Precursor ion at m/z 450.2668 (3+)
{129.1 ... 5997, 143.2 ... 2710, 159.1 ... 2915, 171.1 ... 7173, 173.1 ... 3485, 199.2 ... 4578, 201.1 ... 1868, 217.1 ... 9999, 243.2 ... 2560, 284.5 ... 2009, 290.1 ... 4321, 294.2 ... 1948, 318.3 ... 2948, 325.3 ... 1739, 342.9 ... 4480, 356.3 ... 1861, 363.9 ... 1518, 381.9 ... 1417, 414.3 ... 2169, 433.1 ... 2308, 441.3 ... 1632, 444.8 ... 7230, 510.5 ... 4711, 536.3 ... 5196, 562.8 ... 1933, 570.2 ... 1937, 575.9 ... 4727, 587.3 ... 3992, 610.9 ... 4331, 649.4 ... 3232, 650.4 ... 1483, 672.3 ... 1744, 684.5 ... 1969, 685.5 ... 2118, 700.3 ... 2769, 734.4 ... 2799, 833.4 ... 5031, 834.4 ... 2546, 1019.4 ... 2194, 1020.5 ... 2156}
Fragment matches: {"y2": 294.2, "y4": 536.3, "y5": 649.4, "y5 2+": 325.3, "y5 3+": 217.1, "y6 2+": 381.9, "y10 2+": 610.9, "b5": 587.3, "b6": 700.3, "y1-H2O": 129.1, "b2-NH3": 199.2, "b4-NH3": 441.3, "y5 M+1": 650.4}
Potential peptides:
  KSLEELLNKFK - secure
Modifications: none
Monoisotopic mass: 1347.7762 Da
Backbone bonds with an ion: 5 of 10
Protein: Exocyst complex component 2 (Exoc2, Q9D4H1)
Position in protein: 894-904
Taxon: Mus musculus
Observed mass: 1347.779 Da
Order taken from the database: S2-E5, N8-K9, F10-K11

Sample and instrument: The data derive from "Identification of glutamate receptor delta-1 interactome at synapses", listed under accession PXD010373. Sample organism: Mus musculus. Sample details: strain: Swiss; material: brain synaptic membrane fraction; time: postnatal day 15; extract: immunoprecipitation, on-bead tryptic digest. The peptides come from proteins digested with trypsin. Instrument: Orbitrap Fusion Lumos, HCD. Low-resolution MS/MS; allow 0.5 m/z on fragment masses.